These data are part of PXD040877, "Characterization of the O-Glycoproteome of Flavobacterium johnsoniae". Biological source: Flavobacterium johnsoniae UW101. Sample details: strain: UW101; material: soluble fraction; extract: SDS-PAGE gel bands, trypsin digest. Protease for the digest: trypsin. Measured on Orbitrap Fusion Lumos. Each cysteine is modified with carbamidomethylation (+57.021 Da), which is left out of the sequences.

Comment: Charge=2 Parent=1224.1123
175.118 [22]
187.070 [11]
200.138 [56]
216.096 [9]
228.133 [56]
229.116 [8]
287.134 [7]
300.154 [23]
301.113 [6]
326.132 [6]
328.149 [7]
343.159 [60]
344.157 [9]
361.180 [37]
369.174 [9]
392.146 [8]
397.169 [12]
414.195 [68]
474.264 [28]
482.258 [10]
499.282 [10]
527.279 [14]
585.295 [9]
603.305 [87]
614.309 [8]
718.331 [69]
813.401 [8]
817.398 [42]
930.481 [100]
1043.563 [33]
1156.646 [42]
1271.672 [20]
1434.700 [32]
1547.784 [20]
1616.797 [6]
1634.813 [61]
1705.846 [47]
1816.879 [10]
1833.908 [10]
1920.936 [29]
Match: NIDALSQASLM[Dioxidation]DLILVDEIGER, probability 0.90
Mods: dioxidation on M11; Calculated mass: 2446.2261 Da; Precursor mass error: -6.6 ppm; Explained intensity: 97%; Backbone bonds with an ion: 19 of 21; Order taken from the database: N1-I2, G20-E21
Explained peaks: 175.118 = y1; 361.180 = y3; 474.264 = y4; 603.305 = y5; 718.331 = y6; 817.398 = y7; 930.481 = y8; 1043.563 = y9; 1156.646 = y10; 1271.672 = y11; 1434.700 = y12; 1547.784 = y13; 1634.813 = y14; 1705.846 = y15; 1833.908 = y16; 1920.936 = y17; 228.133 = b2; 343.159 = b3; 414.195 = b4; 527.279 = b5; 614.309 = b6; 813.401 = b8; 287.134 = y2-17; 344.157 = y3-17; 585.295 = y5-18; 1616.797 = y14-18; 1816.879 = y16-17; 326.132 = b3-17; 397.169 = b4-17; 200.138 = a2; 499.282 = a5; 187.070 = internal DA; 216.096 = internal SQ; 229.116 = internal ID; 300.154 = internal IDA; 392.146 = internal LM[Dioxidation]D